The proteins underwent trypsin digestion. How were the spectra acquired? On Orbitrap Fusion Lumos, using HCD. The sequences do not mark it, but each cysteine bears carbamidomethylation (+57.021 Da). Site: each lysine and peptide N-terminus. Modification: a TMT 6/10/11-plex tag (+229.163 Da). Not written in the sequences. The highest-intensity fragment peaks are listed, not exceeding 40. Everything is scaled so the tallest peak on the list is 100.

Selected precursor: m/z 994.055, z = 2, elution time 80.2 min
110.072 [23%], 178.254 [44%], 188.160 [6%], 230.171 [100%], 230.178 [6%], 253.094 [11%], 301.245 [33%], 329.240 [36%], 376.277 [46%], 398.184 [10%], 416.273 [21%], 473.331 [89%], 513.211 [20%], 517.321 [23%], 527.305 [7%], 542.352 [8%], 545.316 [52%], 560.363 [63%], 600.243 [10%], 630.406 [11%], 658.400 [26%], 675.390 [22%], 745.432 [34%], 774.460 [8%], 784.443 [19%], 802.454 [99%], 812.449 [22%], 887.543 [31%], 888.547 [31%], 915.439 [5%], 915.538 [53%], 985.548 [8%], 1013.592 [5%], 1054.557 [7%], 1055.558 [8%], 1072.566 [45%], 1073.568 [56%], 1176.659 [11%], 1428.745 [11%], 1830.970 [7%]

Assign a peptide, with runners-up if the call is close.
VSELSGIPYHDSPK
Conf.: firm, 99%

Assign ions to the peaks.
110.072 immonium H, 230.171 whole tag, 253.094 internal-HD, 301.245 a1, 329.240 b1, 376.277 y1, 398.184 internal-PYH, 416.273 b2, 473.331 y2, 513.211 internal-PYHD, 517.321 a3, 527.305 b3-H2O, 542.352 y3-H2O, 545.316 b3, 560.363 y3, 600.243 internal-PYHDS, 630.406 a4, 658.400 b4, 675.390 y4, 745.432 b5, 774.460 a6, 784.443 b6-H2O, 802.454 b6, 812.449 y5, 887.543 a7, 888.547 a7+i, 915.538 b7, 985.548 precursor-NH3²⁺, 1054.557 y7-H2O, 1055.558 y7-H2O+i, 1072.566 y7, 1073.568 y7+i

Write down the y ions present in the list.
y1, y2, y3, y4, y5 and y7.